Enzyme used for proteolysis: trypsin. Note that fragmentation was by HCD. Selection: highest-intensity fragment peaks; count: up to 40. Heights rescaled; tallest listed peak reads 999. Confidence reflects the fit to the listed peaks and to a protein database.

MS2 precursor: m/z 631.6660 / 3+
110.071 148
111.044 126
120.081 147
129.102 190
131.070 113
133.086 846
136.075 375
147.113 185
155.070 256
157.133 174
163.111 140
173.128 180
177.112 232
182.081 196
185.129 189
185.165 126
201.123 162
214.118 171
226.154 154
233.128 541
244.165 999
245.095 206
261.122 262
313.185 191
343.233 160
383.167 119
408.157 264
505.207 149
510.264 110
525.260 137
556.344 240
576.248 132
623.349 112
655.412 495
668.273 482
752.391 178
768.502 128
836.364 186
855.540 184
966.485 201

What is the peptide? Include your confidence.
PYPM[Oxidation]YPATTSLVNVVPK
Match confidence: very high

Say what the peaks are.
y2 (244.165) | a2 (233.128) | y6 (655.412) | b5 (668.273) | imm(Y) (136.075) | internal-YPM[Oxidation] (408.157) | b2 (261.122) | y5 (556.344) | internal-PM[Oxidation] (245.095) | internal-VNV (313.185) | y1-18 (129.102) | b7 (836.364) | y1 (147.113) | internal-SL-28 (173.128) | internal-VN (214.118) | internal-SL (201.123) | y3 (343.233) | y2-18 (226.154) | b4 (505.207) | internal-PM[Oxidation]YPA (576.248) | y7 (768.502)

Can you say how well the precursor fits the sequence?
The theoretical value, m/z 631.6657, yields a relative error of +0.4 ppm.